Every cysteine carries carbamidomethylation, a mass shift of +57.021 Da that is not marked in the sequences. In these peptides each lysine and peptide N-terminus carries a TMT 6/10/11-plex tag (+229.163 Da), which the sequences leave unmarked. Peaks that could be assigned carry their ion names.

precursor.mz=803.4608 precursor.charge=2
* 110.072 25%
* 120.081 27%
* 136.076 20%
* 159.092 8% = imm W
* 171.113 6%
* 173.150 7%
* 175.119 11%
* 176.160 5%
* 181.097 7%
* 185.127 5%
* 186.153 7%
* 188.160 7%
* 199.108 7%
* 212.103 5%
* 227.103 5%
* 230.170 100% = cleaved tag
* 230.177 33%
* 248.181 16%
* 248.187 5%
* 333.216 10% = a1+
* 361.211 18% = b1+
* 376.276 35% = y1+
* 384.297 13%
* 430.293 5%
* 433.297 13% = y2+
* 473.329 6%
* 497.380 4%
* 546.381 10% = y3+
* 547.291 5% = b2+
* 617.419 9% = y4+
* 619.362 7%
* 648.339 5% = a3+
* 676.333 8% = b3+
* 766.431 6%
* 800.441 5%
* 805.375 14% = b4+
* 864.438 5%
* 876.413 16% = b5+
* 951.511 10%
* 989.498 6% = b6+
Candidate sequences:
1. MWEEAIALGK, probability 0.99
Elemental formula: C68[13C]8H122N14[15N]2O19S; Monoisotopic mass: 1604.9002 Da; Cleavages seen: 9 of 9; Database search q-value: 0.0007; Organism: Homo sapiens; Precursor neutral mass: 1604.907 Da; Residues the ladder does not order: none

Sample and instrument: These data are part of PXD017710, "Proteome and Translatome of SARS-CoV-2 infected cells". Taxonomy: Homo sapiens. Cleaved with trypsin. The peptide ions were fragmented by HCD; the mass spectrometer was Q Exactive HF.